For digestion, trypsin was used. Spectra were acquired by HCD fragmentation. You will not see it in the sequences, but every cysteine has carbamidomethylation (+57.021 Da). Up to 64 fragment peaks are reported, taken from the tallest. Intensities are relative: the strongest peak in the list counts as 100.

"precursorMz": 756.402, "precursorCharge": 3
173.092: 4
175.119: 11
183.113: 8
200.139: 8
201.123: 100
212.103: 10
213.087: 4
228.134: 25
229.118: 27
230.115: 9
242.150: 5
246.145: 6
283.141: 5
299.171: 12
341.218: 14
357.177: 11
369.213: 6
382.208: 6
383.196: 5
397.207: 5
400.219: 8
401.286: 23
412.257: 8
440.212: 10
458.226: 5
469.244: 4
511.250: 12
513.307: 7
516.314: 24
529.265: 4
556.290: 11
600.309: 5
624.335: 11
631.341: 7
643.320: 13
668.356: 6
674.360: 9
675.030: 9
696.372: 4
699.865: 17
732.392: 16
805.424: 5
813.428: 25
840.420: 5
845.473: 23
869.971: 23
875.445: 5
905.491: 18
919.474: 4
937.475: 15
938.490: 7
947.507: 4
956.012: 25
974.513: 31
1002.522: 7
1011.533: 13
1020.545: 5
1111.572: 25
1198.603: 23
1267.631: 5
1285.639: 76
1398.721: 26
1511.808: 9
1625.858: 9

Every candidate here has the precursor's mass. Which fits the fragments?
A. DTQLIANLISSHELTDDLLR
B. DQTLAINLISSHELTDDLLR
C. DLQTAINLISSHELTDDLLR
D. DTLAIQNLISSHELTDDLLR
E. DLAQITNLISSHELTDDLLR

C, sequence DLQTAINLISSHELTDDLLR. In terms of matched b and y ions, the counts are 19 for A, 21 for B, 24 for C, 17 for D and 18 for E.

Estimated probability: 0.99
Annotation:
- internal TA, 173.092
- y1, 175.119
- internal IN-CO, 200.139
- a2, 201.123
- internal QT-H2O, 212.103
- internal IN, 228.134
- b2, 229.118
- internal QT, 230.115
- internal LQ, 242.150
- internal AIN, 299.171
- internal INL, 341.218
- b3, 357.177
- internal TAIN, 400.219
- y3, 401.286
- internal AINL, 412.257
- b4-H2O, 440.212
- b4, 458.226
- b5-H2O, 511.250
- y4, 516.314
- b5, 529.265
- y9^2+, 556.290
- b6-H2O, 624.335
- y5, 631.341
- y11^2+, 643.320
- y12^2+, 699.865
- y6, 732.392
- y14^2+, 813.428
- y7, 845.473
- y15^2+, 869.971
- y16^2+, 905.491
- y17-NH3^2+, 947.507
- y17^2+, 956.012
- y8, 974.513
- y18-NH3^2+, 1011.533
- y9, 1111.572
- y10, 1198.603
- y11-H2O, 1267.631
- y11, 1285.639
- y12, 1398.721
- y13, 1511.808
- y14, 1625.858